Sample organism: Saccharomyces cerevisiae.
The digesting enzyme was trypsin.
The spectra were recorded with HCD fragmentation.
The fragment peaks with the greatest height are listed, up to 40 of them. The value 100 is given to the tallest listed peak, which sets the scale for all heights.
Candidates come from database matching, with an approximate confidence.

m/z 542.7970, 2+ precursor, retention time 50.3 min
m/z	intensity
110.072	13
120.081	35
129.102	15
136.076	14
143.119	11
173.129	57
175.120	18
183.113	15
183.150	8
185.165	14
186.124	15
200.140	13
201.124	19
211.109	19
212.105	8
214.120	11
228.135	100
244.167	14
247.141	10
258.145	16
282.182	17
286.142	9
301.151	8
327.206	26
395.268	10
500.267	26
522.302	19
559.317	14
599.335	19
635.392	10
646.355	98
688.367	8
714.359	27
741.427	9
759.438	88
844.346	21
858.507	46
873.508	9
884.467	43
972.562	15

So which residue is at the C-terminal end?
It is methionine (M).

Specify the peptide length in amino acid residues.
Its length is 10 residues.

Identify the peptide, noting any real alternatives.
SLGLDVPRPM
Certainty: 0.99

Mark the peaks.
173.129 = a2, 884.467 = y8, 714.359 = y6, 500.267 = y4, 599.335 = y5, 201.124 = b2, 258.145 = b3, 183.113 = b2-18, 286.142 = internal GLD

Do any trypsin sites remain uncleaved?
There are none.

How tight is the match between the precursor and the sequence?
theoretical_mz=542.7946; error=+4.4 ppm.

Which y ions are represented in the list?
y4, y5, y6 and y8.

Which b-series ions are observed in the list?
b2 and b3.